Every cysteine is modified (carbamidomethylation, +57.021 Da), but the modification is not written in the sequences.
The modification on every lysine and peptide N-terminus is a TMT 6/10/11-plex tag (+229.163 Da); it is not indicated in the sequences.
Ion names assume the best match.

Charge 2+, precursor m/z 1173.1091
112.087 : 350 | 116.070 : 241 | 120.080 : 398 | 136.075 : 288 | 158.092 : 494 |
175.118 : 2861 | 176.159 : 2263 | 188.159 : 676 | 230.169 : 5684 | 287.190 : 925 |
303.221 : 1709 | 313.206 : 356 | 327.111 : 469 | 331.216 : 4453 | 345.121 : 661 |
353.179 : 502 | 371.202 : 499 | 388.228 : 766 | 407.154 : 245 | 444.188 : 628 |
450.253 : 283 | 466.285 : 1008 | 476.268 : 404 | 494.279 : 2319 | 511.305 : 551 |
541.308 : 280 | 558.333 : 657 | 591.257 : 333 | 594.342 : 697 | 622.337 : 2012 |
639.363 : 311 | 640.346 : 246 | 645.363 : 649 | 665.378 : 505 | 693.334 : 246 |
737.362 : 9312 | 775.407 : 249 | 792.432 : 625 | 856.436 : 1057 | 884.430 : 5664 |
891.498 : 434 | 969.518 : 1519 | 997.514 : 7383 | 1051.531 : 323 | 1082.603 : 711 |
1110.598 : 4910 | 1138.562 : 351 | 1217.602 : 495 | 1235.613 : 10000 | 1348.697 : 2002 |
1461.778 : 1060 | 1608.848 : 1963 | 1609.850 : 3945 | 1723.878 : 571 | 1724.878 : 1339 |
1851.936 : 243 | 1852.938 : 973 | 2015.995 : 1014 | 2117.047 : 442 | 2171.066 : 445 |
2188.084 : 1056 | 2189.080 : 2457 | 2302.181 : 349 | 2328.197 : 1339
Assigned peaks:
y12: 1235.613
b4: 737.362
b6: 997.514
whole tag: 230.169
b5: 884.430
b7: 1110.598
b1: 331.216
y1: 175.118
b2: 494.279
b3: 622.337
y13: 1348.697
y15: 1608.848
a1: 303.221
a6: 969.518
y14: 1461.778
a5: 856.436
a2: 466.285
y4: 388.228
a7: 1082.603
a3: 594.342
PSC internal: 345.121
y6: 558.333
y7: 645.363
PSCV internal: 444.188
y8: 792.432
y16: 1723.878
y4-NH3: 371.202
y12-H2O: 1217.602
y1-NH3: 158.092
PSC-H2O internal: 327.111
y9: 891.498
b2-H2O: 476.268
imm. F: 120.080
y11: 1138.562
imm. R-NH3: 112.087
PSCVF internal: 591.257
y10: 1051.531
imm. Y: 136.075
y6-NH3: 541.308
y8-NH3: 775.407
YQD internal: 407.154
y17: 1851.936
Ranked matches: {"TYQDFLIPSCVFSGLGGVR": 0.99}
Mass error: -2.2 ppm; Intensity explained: 79%; Cleavages seen: 15 of 18; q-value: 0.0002; From protein: Class II aldolase/adducin N-terminal domain-containing protein (NEMVEDRAFT_v1g204900, A7S0I0); Taxon: Nematostella vectensis; Precursor neutral mass: 2344.204 Da

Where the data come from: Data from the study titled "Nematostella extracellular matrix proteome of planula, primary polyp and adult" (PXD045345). The sample under study is from Nematostella vectensis. Experimental condition: material: decellularized mesoglea (extracellular matrix). The digestion used trypsin. The peptides were measured on Q Exactive.